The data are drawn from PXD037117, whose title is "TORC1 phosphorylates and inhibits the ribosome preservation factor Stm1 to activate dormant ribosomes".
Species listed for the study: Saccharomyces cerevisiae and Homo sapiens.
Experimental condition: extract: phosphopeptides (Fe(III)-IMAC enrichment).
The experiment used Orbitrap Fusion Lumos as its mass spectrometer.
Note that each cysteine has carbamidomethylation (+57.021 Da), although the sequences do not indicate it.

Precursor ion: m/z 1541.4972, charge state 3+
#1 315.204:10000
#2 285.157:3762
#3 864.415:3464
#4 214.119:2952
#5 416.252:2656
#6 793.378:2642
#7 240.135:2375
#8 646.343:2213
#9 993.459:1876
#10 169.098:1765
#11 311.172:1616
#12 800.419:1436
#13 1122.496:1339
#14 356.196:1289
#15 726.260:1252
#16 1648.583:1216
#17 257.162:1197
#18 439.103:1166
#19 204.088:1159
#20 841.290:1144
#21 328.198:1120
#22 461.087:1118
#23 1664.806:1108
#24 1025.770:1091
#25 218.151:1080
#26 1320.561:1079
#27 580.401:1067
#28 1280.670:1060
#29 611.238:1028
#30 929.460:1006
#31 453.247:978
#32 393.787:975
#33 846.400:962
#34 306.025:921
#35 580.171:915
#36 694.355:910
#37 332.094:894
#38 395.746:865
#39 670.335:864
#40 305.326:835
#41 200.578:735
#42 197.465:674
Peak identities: none
Peptide: unknown
Observed mass: 4621.470 Da